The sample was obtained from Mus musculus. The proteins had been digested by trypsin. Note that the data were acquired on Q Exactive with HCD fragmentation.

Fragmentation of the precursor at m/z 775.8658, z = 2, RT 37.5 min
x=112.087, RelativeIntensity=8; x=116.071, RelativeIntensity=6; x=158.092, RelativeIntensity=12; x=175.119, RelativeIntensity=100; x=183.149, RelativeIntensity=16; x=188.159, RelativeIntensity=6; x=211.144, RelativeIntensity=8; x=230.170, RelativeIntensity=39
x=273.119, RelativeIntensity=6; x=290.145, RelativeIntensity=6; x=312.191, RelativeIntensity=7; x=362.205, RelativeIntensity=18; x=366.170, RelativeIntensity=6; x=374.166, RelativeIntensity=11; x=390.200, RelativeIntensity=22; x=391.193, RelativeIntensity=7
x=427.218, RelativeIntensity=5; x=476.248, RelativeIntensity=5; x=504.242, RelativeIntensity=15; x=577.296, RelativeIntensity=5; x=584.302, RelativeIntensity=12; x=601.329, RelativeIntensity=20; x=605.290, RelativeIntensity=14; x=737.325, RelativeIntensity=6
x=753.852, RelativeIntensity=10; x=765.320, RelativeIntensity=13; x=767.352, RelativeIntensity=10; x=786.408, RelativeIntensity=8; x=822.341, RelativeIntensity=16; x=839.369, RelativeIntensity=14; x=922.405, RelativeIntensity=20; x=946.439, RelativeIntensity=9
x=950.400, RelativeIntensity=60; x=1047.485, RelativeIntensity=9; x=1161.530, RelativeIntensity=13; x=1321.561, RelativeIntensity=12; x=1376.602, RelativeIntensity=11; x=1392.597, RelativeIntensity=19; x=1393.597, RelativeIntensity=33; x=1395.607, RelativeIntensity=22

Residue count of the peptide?
11 residues.

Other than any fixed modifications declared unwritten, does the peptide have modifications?
Yes (a TMT 6/10/11-plex tag on the N-terminus, carbamidomethylation on C1 and carbamidomethylation on C4).

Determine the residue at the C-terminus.
Arginine, i.e. R.

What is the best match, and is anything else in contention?
- (tmt)-C(cam)NTC(cam)GQPITDR (confidence 99%)

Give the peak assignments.
- 112.087: imm(R-NH3)
- 158.092: y1-NH3
- 175.119: y1
- 183.149: internal PI-CO
- 211.144: internal PI
- 230.170: tag ion
- 273.119: y2-NH3
- 290.145: y2
- 312.191: internal PIT
- 362.205: a1
- 374.166: y3-NH3
- 390.200: b1
- 391.193: y3
- 427.218: internal PITD
- 476.248: a2
- 504.242: b2
- 577.296: a3
- 584.302: y5-NH3
- 601.329: y5
- 605.290: b3
- 737.325: a4
- 765.320: b4
- 767.352: parent-NH3^2
- 786.408: y7
- 822.341: b5
- 922.405: a6
- 946.439: y8
- 950.400: b6
- 1047.485: y9
- 1161.530: y10
- 1376.602: b10

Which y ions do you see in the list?
y1, y2, y3, y5, y7, y8, y9 and y10.

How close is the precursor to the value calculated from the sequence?
Using the theoretical m/z of 775.8663, one obtains an error of -0.6 ppm.

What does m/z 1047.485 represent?
Identity of m/z 1047.485: y9 - the last 9 residues (TCGQPITDR), charge 1+.